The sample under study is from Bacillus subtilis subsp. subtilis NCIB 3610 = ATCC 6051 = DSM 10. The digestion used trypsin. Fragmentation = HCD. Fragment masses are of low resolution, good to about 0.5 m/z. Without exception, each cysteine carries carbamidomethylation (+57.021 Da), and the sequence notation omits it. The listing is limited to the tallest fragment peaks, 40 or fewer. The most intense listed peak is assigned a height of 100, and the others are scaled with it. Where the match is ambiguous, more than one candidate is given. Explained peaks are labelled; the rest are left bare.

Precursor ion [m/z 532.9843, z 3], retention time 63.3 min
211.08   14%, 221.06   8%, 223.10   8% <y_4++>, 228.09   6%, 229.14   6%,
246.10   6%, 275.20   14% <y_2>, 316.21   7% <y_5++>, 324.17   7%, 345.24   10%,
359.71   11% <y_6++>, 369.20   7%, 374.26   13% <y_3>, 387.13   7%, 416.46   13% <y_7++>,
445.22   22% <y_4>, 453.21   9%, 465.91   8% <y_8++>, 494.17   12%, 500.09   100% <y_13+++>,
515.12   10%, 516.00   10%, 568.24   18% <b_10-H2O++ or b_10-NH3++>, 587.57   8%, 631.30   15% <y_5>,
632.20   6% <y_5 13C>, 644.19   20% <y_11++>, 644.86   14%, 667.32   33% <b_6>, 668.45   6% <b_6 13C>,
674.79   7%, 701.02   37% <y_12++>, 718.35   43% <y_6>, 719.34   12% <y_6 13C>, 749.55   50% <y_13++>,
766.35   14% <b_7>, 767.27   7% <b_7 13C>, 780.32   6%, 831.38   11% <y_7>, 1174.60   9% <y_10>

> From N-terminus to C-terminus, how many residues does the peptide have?
Residues: 14.

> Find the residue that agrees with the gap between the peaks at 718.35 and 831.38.
Gap 113.03: leucine or isoleucine (L/I), residue mass 113.08.

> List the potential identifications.
VPLLEDVLSWAVKK, 0.99

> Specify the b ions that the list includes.
b6 and b7.